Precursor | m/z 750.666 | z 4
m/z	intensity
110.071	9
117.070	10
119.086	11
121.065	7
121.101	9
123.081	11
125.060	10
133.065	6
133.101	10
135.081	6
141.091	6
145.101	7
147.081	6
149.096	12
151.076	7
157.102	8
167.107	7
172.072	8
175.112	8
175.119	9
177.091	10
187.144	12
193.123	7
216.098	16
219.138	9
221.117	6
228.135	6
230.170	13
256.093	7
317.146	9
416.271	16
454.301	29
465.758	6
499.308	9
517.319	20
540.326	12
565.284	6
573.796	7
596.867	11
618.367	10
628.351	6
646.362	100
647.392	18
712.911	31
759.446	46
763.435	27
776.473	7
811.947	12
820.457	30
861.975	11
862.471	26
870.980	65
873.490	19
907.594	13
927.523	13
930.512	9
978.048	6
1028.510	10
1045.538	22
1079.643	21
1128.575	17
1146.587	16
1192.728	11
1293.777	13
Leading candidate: (+229.16)-SVTELNGDTITNTMTLGDIVYK(+229.16)R
Reliability: 99%
Alternative assignments: nothing close
Modified residues: a TMT 6/10/11-plex tag on the N-terminus and a TMT 6/10/11-plex tag on K22
Theoretical neutral mass: 2998.6051 Da
Explained intensity: 76%
Bonds covered: 17 of 22
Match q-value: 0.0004
Protein match: Fatty acid-binding protein, liver (Fabp1, P12710)
Taxon: Mus musculus
Neutral mass: 2998.635 Da
Order not shown by the fragments: S1-V2, G17-D18, I19-K22
Peaks accounted for: y1 (175.119), y5 (907.594), y5^2 (454.301), y7 (1079.643), y7^2 (540.326), y8 (1192.728), y8^2 (596.867), y9 (1293.777), y9^2 (647.392), y10^2 (712.911), y11^2 (763.435), y12^2 (820.457), y13^2 (870.980), y14^2 (927.523), y15^2 (978.048), b2 (416.271), b3 (517.319), b4 (646.362), b5 (759.446), b6 (873.490), b7 (930.512), b8 (1045.538), b9 (1146.587), y12-17^2 (811.947), y13-18^2 (861.975), y13-17^2 (862.471), b3-18 (499.308), b4-18 (628.351), b8-17 (1028.510), b9-18 (1128.575), a4 (618.367), int. NG (172.072), int. TN (216.098), int. LN (228.135), int. TNT (317.146), cleaved tag (230.170)

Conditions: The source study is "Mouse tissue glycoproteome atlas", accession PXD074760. organism=Mus musculus. Experimental condition: strain: C57BL/6N; material: small intestine; extract: glycopeptide enriched (ZIC-HILIC); sex: 5 male and 5 female mice plus pooled reference in one TMT set. Digest: trypsin. Run on Orbitrap Exploris 240, fragmented with HCD.